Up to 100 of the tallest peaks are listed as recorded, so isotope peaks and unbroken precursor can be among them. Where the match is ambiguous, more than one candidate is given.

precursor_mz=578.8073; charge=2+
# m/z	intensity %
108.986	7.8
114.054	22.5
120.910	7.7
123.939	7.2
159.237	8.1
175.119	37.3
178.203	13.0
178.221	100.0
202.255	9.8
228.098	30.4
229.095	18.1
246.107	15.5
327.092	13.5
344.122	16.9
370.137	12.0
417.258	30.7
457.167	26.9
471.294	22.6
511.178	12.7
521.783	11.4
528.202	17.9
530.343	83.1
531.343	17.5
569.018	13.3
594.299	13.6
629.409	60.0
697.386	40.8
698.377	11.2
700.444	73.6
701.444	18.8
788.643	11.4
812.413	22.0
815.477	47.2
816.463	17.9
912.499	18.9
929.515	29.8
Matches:
1. [Acetyl]-ANNDAVLK[GG]R - 0.99
Elemental formula: C47H81N17O17
Error: +0.4 ppm
Share of listed intensity explained: 59%
Backbone bonds with an ion: 8 of 8
Protein: Aminoacyl tRNA synthase complex-interacting multifunctional protein 1 (AIMP1, Q12904)
Taxon: Homo sapiens
Measured neutral mass: 1155.600 Da
Peak identities: y3 (530.343), y5 (700.444), y4 (629.409), y6 (815.477), y1 (175.119), y2 (417.258), b2 (228.098), y7 (929.515), b4 (457.167), b1 (114.054), y5 M+1 (701.444), internal NN (229.095), b5 (528.202), y3 M+1 (531.343), internal NND (344.122), b5-NH3 (511.178)

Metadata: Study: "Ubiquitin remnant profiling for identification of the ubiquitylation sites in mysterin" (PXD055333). The sample material stems from Homo sapiens. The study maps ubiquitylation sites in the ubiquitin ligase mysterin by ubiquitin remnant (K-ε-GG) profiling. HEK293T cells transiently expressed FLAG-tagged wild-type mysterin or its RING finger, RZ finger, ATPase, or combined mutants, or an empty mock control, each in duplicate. Conditions of this sample: strain: HEK293T; material: cells; genotype: mysterin ATPase mutant (K2426A/K2775A) overexpression; extract: K-ε-GG ubiquitin remnant peptide enrichment. Digestion was done with trypsin. MS2 spectra: HCD, acquired on Orbitrap Fusion Lumos.